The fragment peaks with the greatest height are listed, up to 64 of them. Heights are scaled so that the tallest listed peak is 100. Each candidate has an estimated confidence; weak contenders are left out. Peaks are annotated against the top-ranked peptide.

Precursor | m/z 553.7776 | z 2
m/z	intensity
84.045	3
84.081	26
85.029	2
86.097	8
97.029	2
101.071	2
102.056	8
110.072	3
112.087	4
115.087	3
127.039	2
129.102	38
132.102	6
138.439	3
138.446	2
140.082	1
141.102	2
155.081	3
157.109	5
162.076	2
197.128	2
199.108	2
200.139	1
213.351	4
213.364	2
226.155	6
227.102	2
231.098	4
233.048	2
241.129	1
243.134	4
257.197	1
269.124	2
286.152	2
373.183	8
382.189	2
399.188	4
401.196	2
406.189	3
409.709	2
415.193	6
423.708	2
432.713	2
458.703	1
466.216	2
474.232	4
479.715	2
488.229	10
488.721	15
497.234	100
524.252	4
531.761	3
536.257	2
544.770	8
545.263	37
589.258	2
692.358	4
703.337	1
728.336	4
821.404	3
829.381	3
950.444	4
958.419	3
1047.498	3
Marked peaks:
| m/z | ion |
|---|---|
| 132.102 | y1 |
| 692.358 | y6 |
| 821.404 | y7 |
| 950.444 | y8 |
| 286.152 | b2 |
| 415.193 | b3 |
| 589.258 | b5 |
| 373.183 | b6++ |
| 423.708 | b7++ |
| 488.229 | b8++ |
| 243.134 | y2-H2O |
| 269.124 | b2-NH3 |
| 728.336 | b6-NH3 |
| 829.381 | b7-NH3 |
| 958.419 | b8-NH3 |
| 479.715 | b8-NH3++ |
| 544.770 | p-H2O++ |
| 545.263 | p-NH3++ |
| 474.232 | int(SRTE) |
| 84.045 | Imm-E-H2O |
| 86.097 | Imm-L/I |
| 102.056 | Imm-E |
| 112.087 | Imm-R-NH3 |
Putative peptide: REESSRTEI
Confidence: 0.99
PTMs: none | Chemical formula: C43H75N15O19 | Calculated monoisotopic mass: 1105.5364 Da | Error: +3.9 ppm | Explained intensity: 33% | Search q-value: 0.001 | Source protein: Zinc finger CCCH domain-containing protein 13 (ZC3H13, Q5T200) | Protein positions: 535-543 | Order taken from the database: none

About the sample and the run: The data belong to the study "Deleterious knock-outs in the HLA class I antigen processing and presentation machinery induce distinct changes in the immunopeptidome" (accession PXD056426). Derived from Homo sapiens. A protease was not used on the sample before the peptides were measured. Recorded with HCD fragmentation (instrument: Q Exactive HF).